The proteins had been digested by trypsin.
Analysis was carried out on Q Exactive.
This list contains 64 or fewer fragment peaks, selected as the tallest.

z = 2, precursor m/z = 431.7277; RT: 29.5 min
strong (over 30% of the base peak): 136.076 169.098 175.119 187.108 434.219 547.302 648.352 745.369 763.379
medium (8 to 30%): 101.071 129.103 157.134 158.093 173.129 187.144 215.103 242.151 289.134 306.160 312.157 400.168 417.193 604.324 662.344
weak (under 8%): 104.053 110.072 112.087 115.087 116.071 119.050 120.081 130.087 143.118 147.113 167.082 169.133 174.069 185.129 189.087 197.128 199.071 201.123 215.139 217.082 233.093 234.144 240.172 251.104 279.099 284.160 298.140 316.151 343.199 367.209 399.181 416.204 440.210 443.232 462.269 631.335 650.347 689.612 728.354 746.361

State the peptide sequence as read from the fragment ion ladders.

With a charge of 2+, the precursor at m/z 431.7277 amounts to 861.441 Da as a neutral molecule.

Starting from water plus a proton (19.018), the y series reads from the C-terminus:
y1 175.119: +156.101 = R
y2 306.160: +131.041 = M
y3 434.219: +128.059 = Q
y4 547.302: +113.083 = L/I
y5 648.352: +101.050 = T
y6 763.379: +115.027 = D
From the final y ion to the whole peptide (MH+): 99.07 = V

Beginning at a proton (1.007), read the b ions from the N-terminus:
b2 215.103: +214.096 = a gap, perhaps D + V
b3 316.151: +101.048 = T

The match is VDTLQMR (calculated mass 861.438 Da). The ladders do not distinguish L from I.

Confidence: firm, 99%
Peaks accounted for: [(101.071, "imm(Q)"), (104.053, "imm(M)"), (112.087, "imm(R-NH3)"), (158.093, "y1-NH3"), (175.119, "y1"), (187.108, "a2"), (187.144, "TL-CO internal"), (189.087, "DT-CO internal"), (197.128, "TL-H2O internal"), (199.071, "DT-H2O internal"), (215.103, "b2"), (215.139, "TL internal"), (217.082, "DT internal"), (242.151, "LQ internal"), (289.134, "y2-NH3"), (298.140, "b3-H2O"), (306.160, "y2"), (316.151, "b3"), (343.199, "TLQ internal"), (417.193, "y3-NH3"), (434.219, "y3"), (547.302, "y4"), (648.352, "y5"), (745.369, "y6-H2O"), (763.379, "y6")]